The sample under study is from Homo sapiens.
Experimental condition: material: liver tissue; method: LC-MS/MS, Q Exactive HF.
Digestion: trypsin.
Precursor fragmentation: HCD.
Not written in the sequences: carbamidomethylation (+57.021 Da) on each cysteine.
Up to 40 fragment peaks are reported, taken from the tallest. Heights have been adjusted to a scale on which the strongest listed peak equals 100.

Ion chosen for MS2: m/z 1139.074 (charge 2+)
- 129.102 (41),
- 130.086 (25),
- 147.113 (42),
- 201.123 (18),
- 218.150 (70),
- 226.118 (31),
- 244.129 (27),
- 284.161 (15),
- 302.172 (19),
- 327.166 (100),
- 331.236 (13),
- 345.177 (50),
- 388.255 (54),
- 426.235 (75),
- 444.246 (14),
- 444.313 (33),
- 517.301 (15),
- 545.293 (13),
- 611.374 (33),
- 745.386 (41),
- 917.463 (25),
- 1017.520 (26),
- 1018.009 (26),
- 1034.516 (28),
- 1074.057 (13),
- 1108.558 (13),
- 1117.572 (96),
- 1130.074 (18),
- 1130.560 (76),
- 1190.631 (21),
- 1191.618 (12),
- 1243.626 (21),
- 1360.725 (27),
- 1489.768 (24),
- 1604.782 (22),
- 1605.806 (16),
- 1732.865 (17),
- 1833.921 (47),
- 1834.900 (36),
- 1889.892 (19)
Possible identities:
* (carb)-SITVTQDEGIRPSTTMEGLAK: 0.99
Elemental formula: C94H161N27O36S
Monoisotopic mass: 2276.1318 Da
From protein: 3-ketoacyl-CoA thiolase, peroxisomal (ACAA1, P09110)
Position in protein: 239-259
Species: Homo sapiens
Neutral mass: 2276.133 Da
Residues whose order the peaks leave open: G9-I10, P12-M16
Matched peaks:
- 129.102 (41) y1-H2O,
- 130.086 (25) y1-NH3,
- 147.113 (42) y1,
- 201.123 (18) y2-NH3,
- 218.150 (70) y2,
- 226.118 (31) b2-H2O,
- 244.129 (27) b2,
- 284.161 (15) internal TVT-H2O,
- 302.172 (19) internal TVT,
- 327.166 (100) b3-H2O,
- 331.236 (13) y3,
- 345.177 (50) b3,
- 388.255 (54) y4,
- 426.235 (75) b4-H2O,
- 444.246 (14) b4,
- 444.313 (33) ?,
- 517.301 (15) y5,
- 545.293 (13) b5,
- 611.374 (33) ?,
- 745.386 (41) y14++,
- 917.463 (25) y17++,
- 1017.520 (26) y19++,
- 1018.009 (26) ?,
- 1034.516 (28) y10,
- 1074.057 (13) y20++,
- 1108.558 (13) ?,
- 1117.572 (96) ?,
- 1130.074 (18) precursor-H2O++,
- 1130.560 (76) precursor-NH3++,
- 1190.631 (21) y11,
- 1191.618 (12) ?,
- 1243.626 (21) b11,
- 1360.725 (27) y13,
- 1489.768 (24) y14,
- 1604.782 (22) y15,
- 1605.806 (16) ?,
- 1732.865 (17) y16,
- 1833.921 (47) y17,
- 1834.900 (36) ?,
- 1889.892 (19) b17